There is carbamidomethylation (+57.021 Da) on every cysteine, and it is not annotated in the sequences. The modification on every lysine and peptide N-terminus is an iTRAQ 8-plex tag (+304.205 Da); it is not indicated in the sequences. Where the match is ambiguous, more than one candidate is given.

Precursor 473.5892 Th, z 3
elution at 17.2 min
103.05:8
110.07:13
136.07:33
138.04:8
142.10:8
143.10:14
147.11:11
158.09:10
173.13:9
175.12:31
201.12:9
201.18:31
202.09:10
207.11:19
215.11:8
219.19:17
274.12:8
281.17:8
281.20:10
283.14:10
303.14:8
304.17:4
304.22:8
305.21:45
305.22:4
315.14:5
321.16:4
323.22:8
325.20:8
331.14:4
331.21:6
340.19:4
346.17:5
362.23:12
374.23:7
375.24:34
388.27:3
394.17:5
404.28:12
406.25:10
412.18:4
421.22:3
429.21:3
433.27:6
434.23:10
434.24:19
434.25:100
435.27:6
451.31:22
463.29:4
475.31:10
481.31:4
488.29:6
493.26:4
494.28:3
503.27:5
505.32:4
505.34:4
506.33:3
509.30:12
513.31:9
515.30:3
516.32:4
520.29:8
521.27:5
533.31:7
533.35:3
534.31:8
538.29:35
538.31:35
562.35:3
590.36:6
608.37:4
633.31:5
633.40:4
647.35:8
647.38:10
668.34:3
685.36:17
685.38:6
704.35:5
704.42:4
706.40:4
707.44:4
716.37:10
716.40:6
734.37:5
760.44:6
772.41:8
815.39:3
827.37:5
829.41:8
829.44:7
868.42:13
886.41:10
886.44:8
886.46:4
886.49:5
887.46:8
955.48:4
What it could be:
- EVGGSFYTVR	0.99
Elemental formula: C57[13C]7H99N16[15N]O19; Calculated mass: 1417.7508 Da; Backbone bonds with an ion: 8 of 9; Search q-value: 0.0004; Order not fixed by the main ion series: T8-V9
Ion assignments:
* 175.12 = y1+
* 375.24 = y3+
* 538.29 = y4+
* 685.36 = y5+
* 772.41 = y6+
* 829.41 = y7+
* 886.44 = y8+
* 493.26 = y9++
* 434.25 = b1+
* 590.36 = b3+
* 647.38 = b4+
* 158.09 = y1-NH3+
* 520.29 = y4-H2O+
* 521.27 = y4-NH3+
* 668.34 = y5-NH3+
* 868.42 = y8-H2O+
* 716.40 = b5-H2O+
* 505.34 = a2+
* 562.35 = a3+
* 136.07 = Y immonium

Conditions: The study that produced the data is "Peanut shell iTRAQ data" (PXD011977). The sample comes from Arachis hypogaea. Conditions of this sample: run type: fraction series; material: shell; extract: high-pH reversed-phase peptide fraction; itraq channels: mixed treatment conditions. Digestion enzyme: trypsin. Recorded on TripleTOF 5600.